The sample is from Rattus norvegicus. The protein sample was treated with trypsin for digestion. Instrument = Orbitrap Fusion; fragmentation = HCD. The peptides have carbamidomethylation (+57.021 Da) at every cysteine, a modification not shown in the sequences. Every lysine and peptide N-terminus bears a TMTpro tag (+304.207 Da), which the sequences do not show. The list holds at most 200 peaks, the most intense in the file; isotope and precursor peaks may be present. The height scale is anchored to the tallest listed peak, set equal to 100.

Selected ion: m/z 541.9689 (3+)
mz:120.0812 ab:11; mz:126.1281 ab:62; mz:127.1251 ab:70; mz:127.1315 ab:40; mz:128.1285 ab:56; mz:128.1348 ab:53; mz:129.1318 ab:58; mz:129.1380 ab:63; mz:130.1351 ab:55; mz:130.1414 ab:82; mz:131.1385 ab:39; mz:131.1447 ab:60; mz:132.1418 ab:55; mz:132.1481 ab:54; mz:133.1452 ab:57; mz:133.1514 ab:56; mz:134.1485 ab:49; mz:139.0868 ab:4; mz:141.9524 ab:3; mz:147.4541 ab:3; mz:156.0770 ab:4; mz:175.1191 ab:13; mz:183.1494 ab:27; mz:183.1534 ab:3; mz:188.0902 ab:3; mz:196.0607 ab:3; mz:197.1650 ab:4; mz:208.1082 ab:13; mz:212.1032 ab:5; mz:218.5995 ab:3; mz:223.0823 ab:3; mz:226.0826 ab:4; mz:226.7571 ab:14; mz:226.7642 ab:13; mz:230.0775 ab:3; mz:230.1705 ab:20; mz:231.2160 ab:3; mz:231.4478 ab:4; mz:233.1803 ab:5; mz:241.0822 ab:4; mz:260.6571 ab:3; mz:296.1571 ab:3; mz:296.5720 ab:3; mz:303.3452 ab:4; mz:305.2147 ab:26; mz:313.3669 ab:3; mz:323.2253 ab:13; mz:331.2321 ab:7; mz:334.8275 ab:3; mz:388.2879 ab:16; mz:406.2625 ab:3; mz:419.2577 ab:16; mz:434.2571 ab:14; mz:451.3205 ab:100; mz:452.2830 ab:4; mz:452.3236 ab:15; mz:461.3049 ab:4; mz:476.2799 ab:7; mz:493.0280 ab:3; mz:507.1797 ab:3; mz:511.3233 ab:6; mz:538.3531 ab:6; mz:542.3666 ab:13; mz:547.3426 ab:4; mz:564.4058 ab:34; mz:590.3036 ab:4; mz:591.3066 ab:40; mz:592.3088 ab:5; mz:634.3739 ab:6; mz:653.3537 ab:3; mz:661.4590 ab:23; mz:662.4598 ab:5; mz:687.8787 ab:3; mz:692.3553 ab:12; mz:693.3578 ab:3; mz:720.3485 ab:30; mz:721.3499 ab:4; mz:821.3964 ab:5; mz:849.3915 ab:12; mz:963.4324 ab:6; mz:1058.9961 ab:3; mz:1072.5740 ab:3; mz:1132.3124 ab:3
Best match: NGDEENPLK (confidence 99%)
Modified residues: only the fixed ones | Share of listed intensity explained: 81% | Cleavages seen: 8 of 8 | Organism: Rattus norvegicus | Residues the ladder does not order: none
Assigned peaks:
- reporter ion, 126.1281
- reporter ion, 127.1251
- reporter ion, 127.1315
- reporter ion, 128.1285
- reporter ion, 128.1348
- reporter ion, 129.1318
- reporter ion, 129.1380
- reporter ion, 130.1351
- reporter ion, 130.1414
- reporter ion, 131.1385
- reporter ion, 131.1447
- reporter ion, 132.1418
- reporter ion, 132.1481
- reporter ion, 133.1452
- reporter ion, 133.1514
- reporter ion, 134.1485
- int NP, 212.1032
- whole tag, 305.2147
- y3++, 331.2321
- b1+, 419.2577
- y1+, 451.3205
- y1+ M+1, 452.3236
- b2+, 476.2799
- y2+, 564.4058
- b3+, 591.3066
- b3+ M+1, 592.3088
- y3+, 661.4590
- y3+ M+1, 662.4598
- a4+, 692.3553
- a4+ M+1, 693.3578
- b4+, 720.3485
- b4+ M+1, 721.3499
- a5+, 821.3964
- b5+, 849.3915
- b6+, 963.4324